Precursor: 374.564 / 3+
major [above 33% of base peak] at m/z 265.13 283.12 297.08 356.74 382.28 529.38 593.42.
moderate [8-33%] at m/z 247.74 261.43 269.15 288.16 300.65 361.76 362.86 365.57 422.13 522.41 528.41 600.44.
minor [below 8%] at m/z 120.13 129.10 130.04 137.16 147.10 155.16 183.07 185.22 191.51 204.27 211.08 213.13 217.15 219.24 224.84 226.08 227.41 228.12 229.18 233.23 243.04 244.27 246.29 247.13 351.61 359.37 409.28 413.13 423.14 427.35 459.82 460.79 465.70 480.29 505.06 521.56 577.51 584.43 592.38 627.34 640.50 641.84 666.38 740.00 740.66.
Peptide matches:
1. IR(+10)ELAFLNK(+8), probability 99%
Chemical formula: C39[13C]12H86N8[15N]6O13 | Monoisotopic mass: 1120.6723 Da | Explained intensity: 59% | Measured neutral mass: 1120.670 Da | Residues the ladder does not order: N8-K9
Assigned peaks: y2 (269.15) | y3 (382.28) | y4 (529.38) | y4(2+) (265.13) | y5 (600.44) | y5(2+) (300.65) | y7(2+) (422.13) | y8(2+) (505.06) | b3 (409.28) | b4 (522.41) | b5 (593.42) | b5(2+) (297.08) | b7(2+) (427.35) | y1-H2O (137.16) | b5-H2O(2+) (288.16) | b6-H2O(2+) (361.76) | imm(F) (120.13)

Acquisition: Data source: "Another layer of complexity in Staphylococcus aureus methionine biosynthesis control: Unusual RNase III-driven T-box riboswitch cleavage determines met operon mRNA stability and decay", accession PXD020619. This sample is of Staphylococcus aureus subsp. aureus str. Newman origin. The sample: strain: Newman; material: cells; medium: chemically defined medium without methionine; treatment: methionine addition after methionine deprivation; dose: 10 mM methionine. Proteolytic enzyme: trypsin. Fragment tolerance: 0.5 m/z.